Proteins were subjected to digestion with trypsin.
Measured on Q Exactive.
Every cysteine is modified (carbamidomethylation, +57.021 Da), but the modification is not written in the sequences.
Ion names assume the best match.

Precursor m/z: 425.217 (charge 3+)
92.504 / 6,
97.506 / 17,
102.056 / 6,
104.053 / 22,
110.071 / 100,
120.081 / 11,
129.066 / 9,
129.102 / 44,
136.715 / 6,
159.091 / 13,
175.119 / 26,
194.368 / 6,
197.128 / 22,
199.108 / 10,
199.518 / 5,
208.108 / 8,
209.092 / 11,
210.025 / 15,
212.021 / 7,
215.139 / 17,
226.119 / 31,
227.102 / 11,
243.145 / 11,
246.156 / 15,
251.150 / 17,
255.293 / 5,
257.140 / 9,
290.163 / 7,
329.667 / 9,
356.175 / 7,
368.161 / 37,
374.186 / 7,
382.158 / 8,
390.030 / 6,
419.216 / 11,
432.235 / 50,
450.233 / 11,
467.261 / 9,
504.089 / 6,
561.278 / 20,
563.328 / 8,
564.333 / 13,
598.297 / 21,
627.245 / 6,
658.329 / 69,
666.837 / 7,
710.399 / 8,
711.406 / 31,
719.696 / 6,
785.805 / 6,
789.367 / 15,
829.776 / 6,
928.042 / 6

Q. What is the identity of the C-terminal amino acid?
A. Arginine (R).

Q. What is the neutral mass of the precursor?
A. The neutral mass is 1272.629 Da, from (m/z − 1.00728) × 3.

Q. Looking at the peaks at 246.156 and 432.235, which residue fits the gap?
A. The difference is 186.079, which corresponds to tryptophan (W), residue mass 186.079.

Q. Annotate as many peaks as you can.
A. 175.119 [y1]; 246.156 [y2]; 432.235 [y3]; 561.278 [y4]; 658.329 [y5]; 329.667 [y5^2+]; 789.367 [y6]; 208.108 [y3-NH3^2+]; 450.233 [y7-H2O^2+]; 467.261 [b4-H2O]; 598.297 [b5-H2O]; 102.056 [a1]; 215.139 [a2]; 419.216 [parent-H2O^3+]; 374.186 [NKM internal]; 104.053 [imm(M)]; 159.091 [imm(W)]

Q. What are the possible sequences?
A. EINKMPEWAR, 99%

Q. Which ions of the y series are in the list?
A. y1, y2, y3, y4, y5 and y6.

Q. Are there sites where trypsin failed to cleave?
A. The count is 1, after K4.

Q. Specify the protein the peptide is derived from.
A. Small ribosomal subunit protein mS41 (C3747_60g153, A0A2V2UX25, Trypanosoma cruzi), residues 166 to 175; the same sequence is also encoded elsewhere (other genes: 1).

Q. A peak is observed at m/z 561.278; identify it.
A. m/z 561.278 is identified as y4, representing the last 4 residues (EWAR), charge 1+.